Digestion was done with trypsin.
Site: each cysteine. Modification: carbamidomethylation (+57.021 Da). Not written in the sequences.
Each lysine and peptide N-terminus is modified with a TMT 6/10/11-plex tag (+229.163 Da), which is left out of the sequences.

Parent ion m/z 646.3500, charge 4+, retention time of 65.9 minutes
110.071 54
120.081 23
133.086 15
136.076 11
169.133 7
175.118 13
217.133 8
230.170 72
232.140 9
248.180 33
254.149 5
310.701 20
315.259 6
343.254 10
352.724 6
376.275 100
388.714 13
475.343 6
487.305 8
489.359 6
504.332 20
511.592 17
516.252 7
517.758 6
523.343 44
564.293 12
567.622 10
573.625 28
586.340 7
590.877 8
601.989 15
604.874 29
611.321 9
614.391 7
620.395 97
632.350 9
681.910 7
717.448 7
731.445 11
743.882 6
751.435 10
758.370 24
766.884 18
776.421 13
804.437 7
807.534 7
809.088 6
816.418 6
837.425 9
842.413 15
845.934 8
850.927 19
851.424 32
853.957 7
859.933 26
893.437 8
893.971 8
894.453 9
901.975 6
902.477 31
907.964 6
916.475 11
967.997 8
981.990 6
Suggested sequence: RFQDEEVQRDVSIMPFK
Certainty: firm
Alternatives: none found
Chemical formula: C109[13C]8H186N28[15N]2O33S
Theoretical neutral mass: 2581.3728 Da
Error: -0.8 ppm
Explained intensity: 56%
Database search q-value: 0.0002
Ion assignments:
376.275	y(1)
523.343	y(2)
620.395	y(3)
310.701	y(3)^2
751.435	y(4)
776.421	b(4)
388.714	b(4)^2
517.758	b(6)^2
766.884	b(10)^2
511.592	b(10)^3
816.418	b(11)^2
859.933	b(12)^2
573.625	b(12)^3
916.475	b(13)^2
611.321	b(13)^3
981.990	b(14)^2
758.370	b(10)-17^2
850.927	b(12)-18^2
851.424	b(12)-17^2
907.964	b(13)-17^2
120.081	immonium F
230.170	whole tag